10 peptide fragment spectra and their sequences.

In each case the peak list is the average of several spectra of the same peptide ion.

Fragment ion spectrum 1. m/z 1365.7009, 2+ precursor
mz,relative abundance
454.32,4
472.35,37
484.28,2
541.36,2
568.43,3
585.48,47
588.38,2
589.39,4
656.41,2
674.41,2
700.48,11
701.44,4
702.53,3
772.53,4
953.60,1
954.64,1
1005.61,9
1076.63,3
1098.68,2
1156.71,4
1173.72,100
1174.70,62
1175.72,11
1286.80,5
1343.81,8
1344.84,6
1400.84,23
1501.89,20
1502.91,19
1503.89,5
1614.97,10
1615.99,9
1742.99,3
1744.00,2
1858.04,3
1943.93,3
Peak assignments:
y11: 1173.72
y11 M+1: 1174.70
y5: 585.48
y4 or b5: 472.35
y14: 1400.84
y15: 1501.89
y15 M+1: 1502.91
b7 or y6: 700.48
y16: 1614.97
y9: 1005.61
y16 M+1: 1615.99
y13: 1343.81
y13 M+1: 1344.84
y12: 1286.80
y11-NH3: 1156.71
y5-NH3: 568.43
y10: 1076.63
y17: 1742.99
y17 M+1: 1744.00
b11-H2O: 1098.68
Sequence: GLDSVDLSSNQLTGGIPASFADLPSLR
Reliability: high
Lower-ranked matches: -
Modifications: none; Calculated monoisotopic mass: 2729.3872 Da; Explained intensity: 88%

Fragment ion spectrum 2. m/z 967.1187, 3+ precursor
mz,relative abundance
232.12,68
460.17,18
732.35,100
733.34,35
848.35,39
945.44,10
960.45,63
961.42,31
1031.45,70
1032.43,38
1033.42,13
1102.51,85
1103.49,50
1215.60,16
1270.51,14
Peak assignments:
y7: 732.35
y11: 1102.51
y10: 1031.45
y2: 232.12
y9: 960.45
y11 M+1: 1103.49
y10 M+1: 1032.43
y7 M+1: 733.34
y9 M+1: 961.42
y4: 460.17
y12: 1215.60
b12: 1270.51
Sequence: GFGFVTMASQDELDDAIAALDGQSLDGR
Reliability: fairly high
Lower-ranked matches: -
Modifications: none; Calculated monoisotopic mass: 2898.3342 Da; Explained intensity: 91%

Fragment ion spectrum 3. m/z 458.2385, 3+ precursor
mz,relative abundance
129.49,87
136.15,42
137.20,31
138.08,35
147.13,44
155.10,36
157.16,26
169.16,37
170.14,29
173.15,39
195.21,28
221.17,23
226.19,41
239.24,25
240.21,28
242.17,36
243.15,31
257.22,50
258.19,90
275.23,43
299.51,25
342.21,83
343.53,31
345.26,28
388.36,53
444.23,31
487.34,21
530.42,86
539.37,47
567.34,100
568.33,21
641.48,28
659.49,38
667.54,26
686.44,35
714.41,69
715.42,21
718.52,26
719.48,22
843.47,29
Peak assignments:
b6: 567.34
y5: 530.42
b3: 342.21
b7: 714.41
y3: 388.36
y2-H2O: 257.22
y1: 147.13
y2: 275.23
y6: 659.49
b8: 843.47
b6 M+1: 568.33
b7 M+1: 715.42
Sequence: FGHPGAFEAALQK
Reliability: high
Lower-ranked matches: -
Modifications: none; Calculated monoisotopic mass: 1371.6935 Da; Explained intensity: 39%

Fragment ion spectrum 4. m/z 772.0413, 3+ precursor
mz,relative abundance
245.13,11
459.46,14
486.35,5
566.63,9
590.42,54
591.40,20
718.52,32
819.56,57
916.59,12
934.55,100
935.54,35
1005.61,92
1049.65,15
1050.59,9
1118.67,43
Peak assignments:
y8: 934.55
y9: 1005.61
y7: 819.56
y5: 590.42
y10: 1118.67
y6: 718.52
b9: 1049.65
b8-H2O 2+ or y4-H2O: 459.46
y8-H2O: 916.59
y2-NH3: 245.13
b9 M+1: 1050.59
Sequence: IEQHTPTQNM(+15.99)LADTQLSQSR
Reliability: fairly high
Lower-ranked matches: -
Modifications: oxidation on M10; Calculated monoisotopic mass: 2313.1019 Da; Explained intensity: 86%

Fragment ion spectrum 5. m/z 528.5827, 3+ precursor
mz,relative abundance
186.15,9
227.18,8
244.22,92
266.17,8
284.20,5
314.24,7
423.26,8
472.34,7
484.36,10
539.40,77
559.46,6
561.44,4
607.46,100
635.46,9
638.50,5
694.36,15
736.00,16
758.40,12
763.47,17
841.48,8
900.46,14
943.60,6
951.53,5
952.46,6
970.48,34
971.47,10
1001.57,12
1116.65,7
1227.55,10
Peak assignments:
y10 2+: 607.46
y2: 244.22
y6: 763.47
y13 2+: 736.00
y7: 900.46
y8: 1001.57
b4 2+: 186.15
y5: 635.46
y2-NH3: 227.18
y9: 1116.65
Sequence: IAADPDTHQDFEPK
Reliability: high
Lower-ranked matches: -
Modifications: none; Calculated monoisotopic mass: 1582.7264 Da; Explained intensity: 54%

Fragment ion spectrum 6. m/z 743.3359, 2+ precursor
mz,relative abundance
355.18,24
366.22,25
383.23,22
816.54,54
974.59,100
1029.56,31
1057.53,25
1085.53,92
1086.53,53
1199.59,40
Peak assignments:
y9: 1085.53
y6: 816.54
y9 M+1: 1086.53
y10: 1199.59
b4-H2O: 383.23
Sequence: GQTNGPDFFYDPK
Reliability: fairly high
Lower-ranked matches: -
Modifications: none; Calculated monoisotopic mass: 1484.6572 Da; Explained intensity: 56%

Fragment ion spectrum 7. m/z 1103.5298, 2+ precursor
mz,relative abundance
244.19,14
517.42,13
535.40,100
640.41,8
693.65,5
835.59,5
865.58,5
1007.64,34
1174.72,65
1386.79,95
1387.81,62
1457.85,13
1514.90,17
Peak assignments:
y5: 535.40
y14: 1386.79
y12: 1174.72
y14 M+1: 1387.81
y16: 1514.90
y2: 244.19
y15: 1457.85
y5-H2O: 517.42
y14 2+: 693.65
Sequence: FQNQSSGAPDPAAAQSNPPPPK
Reliability: fairly high
Lower-ranked matches: -
Modifications: none; Calculated monoisotopic mass: 2205.0451 Da; Explained intensity: 88%

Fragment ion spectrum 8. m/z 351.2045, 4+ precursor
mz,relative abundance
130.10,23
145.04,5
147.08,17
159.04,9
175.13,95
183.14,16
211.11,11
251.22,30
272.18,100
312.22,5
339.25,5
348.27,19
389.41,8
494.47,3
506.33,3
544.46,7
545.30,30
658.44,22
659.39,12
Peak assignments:
y2: 272.18
y1: 175.13
b4-H2O: 251.22
y5: 545.30
y6: 658.44
y6 M+1: 659.39
y7-H2O 2+: 389.41
b11-H2O 2+: 506.33
Sequence: GGPGKPLHLTATPR
Reliability: fairly high
Lower-ranked matches: -
Modifications: none; Calculated monoisotopic mass: 1400.7888 Da; Explained intensity: 71%

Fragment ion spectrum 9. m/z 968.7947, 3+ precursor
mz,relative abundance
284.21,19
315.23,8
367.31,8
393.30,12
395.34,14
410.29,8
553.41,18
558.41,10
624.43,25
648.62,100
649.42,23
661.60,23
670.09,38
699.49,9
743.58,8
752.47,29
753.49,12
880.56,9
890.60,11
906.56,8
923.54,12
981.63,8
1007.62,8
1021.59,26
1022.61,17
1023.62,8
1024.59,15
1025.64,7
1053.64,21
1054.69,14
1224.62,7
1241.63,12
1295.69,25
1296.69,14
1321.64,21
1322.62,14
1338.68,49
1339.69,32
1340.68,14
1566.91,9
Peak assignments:
y11: 1338.68
y11 2+: 670.09
y11 M+1: 1339.69
y5: 624.43
b9: 1053.64
y11-NH3: 1321.64
y4: 553.41
y8: 1024.59
b9 M+1: 1054.69
y11-NH3 M+1: 1322.62
y10: 1241.63
y3: 393.30
y7: 923.54
b8: 890.60
b14: 1566.91
y7-NH3: 906.56
b7: 743.58
y10-NH3: 1224.62
Sequence: GKPVVVYFYPADETPGC(+57.02)TK(+42.01)Q(+0.98)AC(+57.02)AFR
Reliability: fairly high
Lower-ranked matches: -
Modifications: carbamidomethylation on C17, acetylation on K19, deamidation on Q20 and carbamidomethylation on C22; Calculated monoisotopic mass: 2903.3622 Da; Explained intensity: 45%

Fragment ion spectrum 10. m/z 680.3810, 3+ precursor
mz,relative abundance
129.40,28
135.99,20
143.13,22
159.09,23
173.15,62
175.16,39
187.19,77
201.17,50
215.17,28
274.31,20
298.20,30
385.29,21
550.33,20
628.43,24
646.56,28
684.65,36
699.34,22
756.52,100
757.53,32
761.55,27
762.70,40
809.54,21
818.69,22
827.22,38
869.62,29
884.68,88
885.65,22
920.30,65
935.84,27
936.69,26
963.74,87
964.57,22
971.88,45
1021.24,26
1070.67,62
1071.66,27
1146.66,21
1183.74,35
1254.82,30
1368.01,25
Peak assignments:
y8: 756.52
y17 2+ or y9: 884.68
y19 2+: 963.74
y3 2+: 187.19
y18 2+: 920.30
a2: 173.15
y10: 1070.67
b2: 201.17
y15 2+: 762.70
y1: 175.16
y16 2+: 827.22
y13 2+: 684.65
y11: 1183.74
y8 M+1: 757.53
y12: 1254.82
y10 M+1: 1071.66
y13: 1368.01
y6: 628.43
W immonium: 159.09
y7: 699.34
y2: 274.31
Sequence: ISADEGVLALWKGAGPTVVR
Reliability: high
Lower-ranked matches: -
Modifications: none; Calculated monoisotopic mass: 2038.1211 Da; Explained intensity: 67%

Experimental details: The sample was taken from Zea mays. Fragmentation method: HCD. Fragment masses are of low resolution, good to about 0.5 m/z.